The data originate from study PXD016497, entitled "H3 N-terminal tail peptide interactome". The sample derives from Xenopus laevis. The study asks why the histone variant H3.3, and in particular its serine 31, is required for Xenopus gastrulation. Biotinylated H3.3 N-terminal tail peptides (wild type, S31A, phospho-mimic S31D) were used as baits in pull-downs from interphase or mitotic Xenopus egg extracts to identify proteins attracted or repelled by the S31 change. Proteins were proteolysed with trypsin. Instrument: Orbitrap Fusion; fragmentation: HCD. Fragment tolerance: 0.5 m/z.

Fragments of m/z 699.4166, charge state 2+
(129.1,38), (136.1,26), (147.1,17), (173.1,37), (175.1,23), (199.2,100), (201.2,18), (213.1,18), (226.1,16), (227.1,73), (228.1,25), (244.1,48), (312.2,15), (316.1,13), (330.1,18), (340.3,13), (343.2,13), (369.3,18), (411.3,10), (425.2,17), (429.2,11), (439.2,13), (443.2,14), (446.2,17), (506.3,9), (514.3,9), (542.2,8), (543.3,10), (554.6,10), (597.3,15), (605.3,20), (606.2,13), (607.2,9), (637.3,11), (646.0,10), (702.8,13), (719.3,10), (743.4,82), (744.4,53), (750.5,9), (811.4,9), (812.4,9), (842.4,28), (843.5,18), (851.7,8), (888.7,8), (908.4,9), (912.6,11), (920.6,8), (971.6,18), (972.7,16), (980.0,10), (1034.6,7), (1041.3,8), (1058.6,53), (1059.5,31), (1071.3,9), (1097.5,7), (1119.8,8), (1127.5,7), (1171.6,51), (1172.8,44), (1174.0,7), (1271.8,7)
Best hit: ILLSEVPTVAVEK (prob. 99%)
Mods: none; Calculated mass: 1396.8177 Da; Error: +0.7 ppm; Matched intensity: 48%; Backbone bonds with an ion: 7 of 12; From protein: DNA-directed RNA polymerases I and III subunit RPAC1 (polr1c.L, Q6IP84); Residues: 79-91; Neutral mass: 1396.819 Da
Peak labels: 199.2 = a2, 743.4 = y7, 227.1 = b2, 1058.6 = y10, 1171.6 = y11, 1172.8 = y11 isotope, 129.1 = y1-H2O, 1059.5 = y10 isotope, 842.4 = y8, 843.5 = y8 isotope, 971.6 = y9, 147.1 = y1, 446.2 = y4, 312.2 = a3, 340.3 = b3, 429.2 = y4-NH3, 637.3 = b6-H2O